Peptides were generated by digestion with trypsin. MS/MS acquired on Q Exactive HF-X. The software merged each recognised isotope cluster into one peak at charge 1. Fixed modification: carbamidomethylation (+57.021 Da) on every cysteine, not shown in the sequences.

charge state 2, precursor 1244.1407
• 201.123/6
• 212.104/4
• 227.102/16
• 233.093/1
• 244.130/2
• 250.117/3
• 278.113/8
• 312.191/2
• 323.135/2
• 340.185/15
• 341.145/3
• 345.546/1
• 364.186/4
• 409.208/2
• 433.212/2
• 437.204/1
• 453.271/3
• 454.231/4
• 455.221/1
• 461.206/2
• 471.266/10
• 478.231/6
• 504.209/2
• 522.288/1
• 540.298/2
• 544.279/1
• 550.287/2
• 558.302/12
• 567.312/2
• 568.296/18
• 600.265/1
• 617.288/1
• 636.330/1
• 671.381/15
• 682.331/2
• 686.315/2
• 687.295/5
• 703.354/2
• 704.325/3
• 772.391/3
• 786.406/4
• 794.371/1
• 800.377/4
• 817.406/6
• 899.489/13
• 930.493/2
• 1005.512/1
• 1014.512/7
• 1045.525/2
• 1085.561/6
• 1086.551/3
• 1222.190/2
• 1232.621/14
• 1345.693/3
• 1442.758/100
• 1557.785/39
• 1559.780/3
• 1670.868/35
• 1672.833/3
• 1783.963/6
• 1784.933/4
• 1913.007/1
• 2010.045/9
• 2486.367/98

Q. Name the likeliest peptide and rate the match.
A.
1) SLYNPEILDPIFADLDISPQAR | confident, 99%

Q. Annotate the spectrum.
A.
| m/z | ion |
|---|---|
| 201.123 | b2 |
| 212.104 | internal-NP |
| 227.102 | internal-PE |
| 250.117 | internal-YN-CO |
| 278.113 | internal-YN |
| 323.135 | internal-NPE-H2O |
| 340.185 | internal-PEI |
| 341.145 | internal-NPE |
| 364.186 | b3 |
| 453.271 | internal-PEIL |
| 454.231 | internal-NPEI |
| 461.206 | b4-NH3 |
| 471.266 | y4 |
| 478.231 | b4 |
| 504.209 | internal-YNPE |
| 540.298 | y5-H2O |
| 558.302 | y5 |
| 568.296 | internal-PEILD |
| 671.381 | y6 |
| 686.315 | b6-H2O |
| 687.295 | b6-NH3 |
| 704.325 | b6 |
| 786.406 | y7 |
| 800.377 | b7-NH3 |
| 817.406 | b7 |
| 899.489 | y8 |
| 930.493 | b8 |
| 1005.512 | y18++ |
| 1014.512 | y9 |
| 1045.525 | b9 |
| 1085.561 | y10 |
| 1232.621 | y11 |
| 1345.693 | y12 |
| 1442.758 | y13 |
| 1557.785 | y14 |
| 1670.868 | y15 |
| 1783.963 | y16 |
| 1913.007 | y17 |
| 2010.045 | y18 |

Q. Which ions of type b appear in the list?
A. b2, b3, b4, b6, b7, b8 and b9.

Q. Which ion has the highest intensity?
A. The peak at m/z 1442.758 belongs to y13, i.e. the last 13 residues (PIFADLDISPQAR), charge 1+.

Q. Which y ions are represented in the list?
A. y4, y5, y6, y7, y8, y9, y10, y11, y12, y13, y14, y15, y16, y17 and y18.